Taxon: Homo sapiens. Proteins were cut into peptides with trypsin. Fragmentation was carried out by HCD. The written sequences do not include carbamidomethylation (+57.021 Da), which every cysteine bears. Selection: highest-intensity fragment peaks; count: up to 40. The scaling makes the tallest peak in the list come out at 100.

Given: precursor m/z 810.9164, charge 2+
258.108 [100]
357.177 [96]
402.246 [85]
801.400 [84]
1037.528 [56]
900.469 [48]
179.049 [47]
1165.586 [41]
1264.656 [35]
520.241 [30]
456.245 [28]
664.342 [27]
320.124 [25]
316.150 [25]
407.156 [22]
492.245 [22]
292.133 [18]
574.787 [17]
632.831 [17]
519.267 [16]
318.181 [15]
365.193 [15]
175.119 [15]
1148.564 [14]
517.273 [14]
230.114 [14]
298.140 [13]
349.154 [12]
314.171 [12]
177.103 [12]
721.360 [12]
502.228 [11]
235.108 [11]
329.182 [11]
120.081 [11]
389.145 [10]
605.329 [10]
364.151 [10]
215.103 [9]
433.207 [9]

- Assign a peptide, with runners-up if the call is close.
  (carb)-DVVVQHVHFDGLGR
Reliability: 99%

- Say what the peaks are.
  120.081: imm F; 175.119: y1; 230.114: a2; 258.108: b2; 320.124: internal-FDG; 329.182: a3; 357.177: b3; 365.193: internal-VQH; 402.246: y4; 433.207: internal-FDGL; 456.245: b4; 517.273: y5; 519.267: y9++; 574.787: y10-NH3++; 632.831: y11++; 664.342: y6; 721.360: b6; 801.400: y7; 900.469: y8; 1037.528: y9; 1148.564: y10-NH3; 1165.586: y10; 1264.656: y11

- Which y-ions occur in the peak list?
  y1, y4, y5, y6, y7, y8, y9, y10 and y11.

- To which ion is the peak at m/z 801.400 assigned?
  It is y7 at m/z 801.400: the last 7 residues (HFDGLGR), charge 1+.

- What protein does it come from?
  Sorting and assembly machinery component 50 homolog (SAMM50, Q9Y512), residues 44 to 57.

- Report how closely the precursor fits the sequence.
  The expected m/z is 810.9157, making the error +0.9 ppm.